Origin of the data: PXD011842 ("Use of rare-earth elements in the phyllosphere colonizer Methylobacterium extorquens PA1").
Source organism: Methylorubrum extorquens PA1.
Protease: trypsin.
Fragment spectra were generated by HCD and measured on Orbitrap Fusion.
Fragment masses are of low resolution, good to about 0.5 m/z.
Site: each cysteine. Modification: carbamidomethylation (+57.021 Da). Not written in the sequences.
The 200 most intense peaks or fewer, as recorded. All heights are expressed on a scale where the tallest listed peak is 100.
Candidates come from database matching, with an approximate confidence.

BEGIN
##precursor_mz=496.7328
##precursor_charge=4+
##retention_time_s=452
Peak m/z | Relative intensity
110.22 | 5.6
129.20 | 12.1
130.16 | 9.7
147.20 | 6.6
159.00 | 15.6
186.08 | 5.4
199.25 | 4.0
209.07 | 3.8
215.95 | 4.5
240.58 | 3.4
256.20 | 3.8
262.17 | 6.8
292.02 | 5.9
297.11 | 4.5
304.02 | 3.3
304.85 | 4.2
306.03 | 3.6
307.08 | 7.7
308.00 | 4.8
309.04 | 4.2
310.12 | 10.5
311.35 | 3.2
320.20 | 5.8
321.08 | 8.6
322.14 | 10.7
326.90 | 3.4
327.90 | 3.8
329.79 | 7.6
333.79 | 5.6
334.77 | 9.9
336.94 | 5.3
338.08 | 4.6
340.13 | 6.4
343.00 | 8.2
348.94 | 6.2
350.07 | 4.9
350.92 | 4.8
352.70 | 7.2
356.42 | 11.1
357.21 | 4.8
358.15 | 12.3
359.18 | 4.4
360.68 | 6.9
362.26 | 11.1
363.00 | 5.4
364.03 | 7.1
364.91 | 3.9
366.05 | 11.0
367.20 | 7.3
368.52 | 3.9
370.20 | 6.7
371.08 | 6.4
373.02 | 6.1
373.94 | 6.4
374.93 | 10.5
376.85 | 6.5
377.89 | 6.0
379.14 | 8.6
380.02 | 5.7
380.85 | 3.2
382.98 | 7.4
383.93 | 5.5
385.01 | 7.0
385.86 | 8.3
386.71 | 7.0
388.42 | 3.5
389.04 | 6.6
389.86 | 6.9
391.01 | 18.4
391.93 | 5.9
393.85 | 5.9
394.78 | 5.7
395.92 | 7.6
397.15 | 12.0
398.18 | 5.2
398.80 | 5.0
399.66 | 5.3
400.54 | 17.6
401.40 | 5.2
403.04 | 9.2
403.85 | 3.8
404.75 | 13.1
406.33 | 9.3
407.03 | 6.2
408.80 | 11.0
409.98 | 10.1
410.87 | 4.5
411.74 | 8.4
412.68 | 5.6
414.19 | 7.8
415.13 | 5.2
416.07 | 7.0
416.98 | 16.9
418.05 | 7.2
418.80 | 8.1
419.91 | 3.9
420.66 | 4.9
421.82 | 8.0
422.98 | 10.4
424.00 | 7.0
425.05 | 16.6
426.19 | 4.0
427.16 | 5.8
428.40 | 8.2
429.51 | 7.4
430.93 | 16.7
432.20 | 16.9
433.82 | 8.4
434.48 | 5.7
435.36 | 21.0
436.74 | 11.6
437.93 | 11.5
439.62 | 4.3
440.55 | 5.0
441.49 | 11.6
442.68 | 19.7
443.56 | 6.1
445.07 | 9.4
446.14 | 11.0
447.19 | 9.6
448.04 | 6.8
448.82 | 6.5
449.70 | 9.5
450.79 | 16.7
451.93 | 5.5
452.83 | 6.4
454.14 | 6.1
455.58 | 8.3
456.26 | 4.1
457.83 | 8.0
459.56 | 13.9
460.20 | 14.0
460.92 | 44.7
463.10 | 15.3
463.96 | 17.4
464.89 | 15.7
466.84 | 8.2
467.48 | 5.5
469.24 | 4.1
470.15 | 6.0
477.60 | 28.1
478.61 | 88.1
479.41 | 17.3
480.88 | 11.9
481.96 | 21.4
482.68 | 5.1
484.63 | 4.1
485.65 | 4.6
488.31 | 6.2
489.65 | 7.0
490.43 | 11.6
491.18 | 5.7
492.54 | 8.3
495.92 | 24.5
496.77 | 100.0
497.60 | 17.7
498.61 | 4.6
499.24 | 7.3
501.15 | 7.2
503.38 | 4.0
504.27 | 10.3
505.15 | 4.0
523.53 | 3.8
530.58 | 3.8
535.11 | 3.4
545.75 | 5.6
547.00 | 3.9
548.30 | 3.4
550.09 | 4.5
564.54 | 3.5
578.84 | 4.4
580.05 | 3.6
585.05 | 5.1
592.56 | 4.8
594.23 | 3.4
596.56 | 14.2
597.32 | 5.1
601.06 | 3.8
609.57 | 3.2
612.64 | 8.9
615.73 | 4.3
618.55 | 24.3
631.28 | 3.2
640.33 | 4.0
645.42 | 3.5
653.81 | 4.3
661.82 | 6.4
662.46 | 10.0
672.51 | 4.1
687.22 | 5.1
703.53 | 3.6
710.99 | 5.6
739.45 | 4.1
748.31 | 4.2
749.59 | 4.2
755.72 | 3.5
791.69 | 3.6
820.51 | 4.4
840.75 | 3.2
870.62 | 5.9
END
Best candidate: MTDRHASAHWEGDGKTGK, 98%
Mods: none | Monoisotopic mass: 1982.9017 Da | Precursor error: +0.2 ppm | Explained intensity: 6% | Bonds covered: 4 of 17 | Precursor neutral mass: 1982.902 Da | Residues the ladder does not order: M1-E11, G14-G17
Explained peaks: {"147.20": "y1", "159.00": "Imm-W", "460.92": "b12+++", "490.43": "y5", "504.27": "b4 or b9++", "662.46": "y7"}